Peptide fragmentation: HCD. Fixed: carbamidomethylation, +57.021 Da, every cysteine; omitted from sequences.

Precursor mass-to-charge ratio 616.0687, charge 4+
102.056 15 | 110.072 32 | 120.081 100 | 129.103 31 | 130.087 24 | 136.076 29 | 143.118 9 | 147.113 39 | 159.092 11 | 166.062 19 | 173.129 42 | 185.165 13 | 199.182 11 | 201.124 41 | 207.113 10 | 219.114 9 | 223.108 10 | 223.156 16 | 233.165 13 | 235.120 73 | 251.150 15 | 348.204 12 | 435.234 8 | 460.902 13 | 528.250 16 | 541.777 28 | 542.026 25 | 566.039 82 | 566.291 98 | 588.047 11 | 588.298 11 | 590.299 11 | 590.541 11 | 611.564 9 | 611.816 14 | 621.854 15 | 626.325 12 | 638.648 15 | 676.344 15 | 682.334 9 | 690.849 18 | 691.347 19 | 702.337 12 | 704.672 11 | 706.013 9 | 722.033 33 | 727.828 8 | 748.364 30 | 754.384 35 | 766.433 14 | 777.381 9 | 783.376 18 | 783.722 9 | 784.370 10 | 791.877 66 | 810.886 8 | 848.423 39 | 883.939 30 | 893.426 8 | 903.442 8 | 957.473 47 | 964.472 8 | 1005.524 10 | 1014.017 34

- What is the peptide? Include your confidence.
  LSPHIFALSDEAYRSLRDQDK
How sure: 99%

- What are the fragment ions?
  147.113 y1
626.325 y10^2
690.849 y11^2
460.902 y11^3
748.364 y12^2
791.877 y13^2
528.250 y13^3
848.423 y14^2
883.939 y15^2
957.473 y16^2
638.648 y16^3
1014.017 y17^2
676.344 y17^3
722.033 y18^3
541.777 y18^4
754.384 y19^3
566.039 y19^4
201.124 b2
435.234 b4
348.204 b6^2
766.433 b7
129.103 y1-H2O
130.087 y1-NH3
682.334 y11-NH3^2
173.129 a2
611.564 precursor-H2O^4
611.816 precursor-NH3^4
219.114 internal FA
223.156 internal HI-CO
235.120 internal PH
251.150 internal HI
102.056 E immonium
110.072 H immonium
120.081 F immonium
136.076 Y immonium
542.026 y18^4 M+1
566.291 y19^4 M+1
691.347 y11^2 M+1